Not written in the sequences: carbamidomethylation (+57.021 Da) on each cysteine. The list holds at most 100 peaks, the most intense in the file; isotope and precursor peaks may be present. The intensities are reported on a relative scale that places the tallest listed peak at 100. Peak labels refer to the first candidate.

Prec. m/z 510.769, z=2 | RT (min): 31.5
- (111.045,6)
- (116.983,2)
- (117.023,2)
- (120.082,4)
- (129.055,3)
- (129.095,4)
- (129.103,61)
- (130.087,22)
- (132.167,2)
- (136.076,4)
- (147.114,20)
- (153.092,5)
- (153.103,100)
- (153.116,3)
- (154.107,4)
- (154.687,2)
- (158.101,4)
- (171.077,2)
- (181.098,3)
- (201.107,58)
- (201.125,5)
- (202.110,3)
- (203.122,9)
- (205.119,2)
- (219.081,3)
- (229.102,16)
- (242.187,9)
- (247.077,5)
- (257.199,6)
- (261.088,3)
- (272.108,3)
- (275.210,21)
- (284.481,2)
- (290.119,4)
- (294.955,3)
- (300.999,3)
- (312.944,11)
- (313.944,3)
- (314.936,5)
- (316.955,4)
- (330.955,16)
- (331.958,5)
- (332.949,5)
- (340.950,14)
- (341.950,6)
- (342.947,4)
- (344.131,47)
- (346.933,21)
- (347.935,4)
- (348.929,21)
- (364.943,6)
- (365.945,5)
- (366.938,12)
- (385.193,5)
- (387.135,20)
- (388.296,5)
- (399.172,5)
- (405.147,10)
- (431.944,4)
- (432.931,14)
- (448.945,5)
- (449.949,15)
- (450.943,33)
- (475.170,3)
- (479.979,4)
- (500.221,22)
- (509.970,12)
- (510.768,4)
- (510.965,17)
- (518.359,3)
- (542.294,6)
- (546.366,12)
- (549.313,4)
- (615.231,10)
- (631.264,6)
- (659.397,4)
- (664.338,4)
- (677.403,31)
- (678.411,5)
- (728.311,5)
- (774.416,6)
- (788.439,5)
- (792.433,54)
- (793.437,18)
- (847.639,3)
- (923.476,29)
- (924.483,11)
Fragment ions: y1 +K = 147.114, y2 +K = 275.210, y3 +I = 388.296, y5 +GT = 546.366, y6 +M = 677.403, y7 +D = 792.433, y8 +M = 923.476, b2 +PM = 229.102, b3 +D = 344.131, b4 +M = 475.170, y1-H2O = 129.103, y1-NH3 = 130.087, y2-H2O = 257.199, y6-H2O = 659.397, b6-H2O = 615.231, b7-H2O = 728.311, a2 = 201.107, precursor^2 = 510.768, int(MGT-H2O) = 272.108, int(MGT) = 290.119, int(DMGT) = 405.147, a2 M+1 = 202.110, y6 M+1 = 678.411, y7 M+1 = 793.437, y8 M+1 = 924.483
Leading candidate: PMDMGTIKK (confidence 99%)
Modified residues: none; Formula: C43H77N11O13S2; Theoretical neutral mass: 1019.5144 Da; Bond coverage: 7 of 8; Observed mass: 1019.523 Da; Order not fixed by the main ion series: G5-T6

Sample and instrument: The sample under study is from Homo sapiens. Ions fragmented via HCD.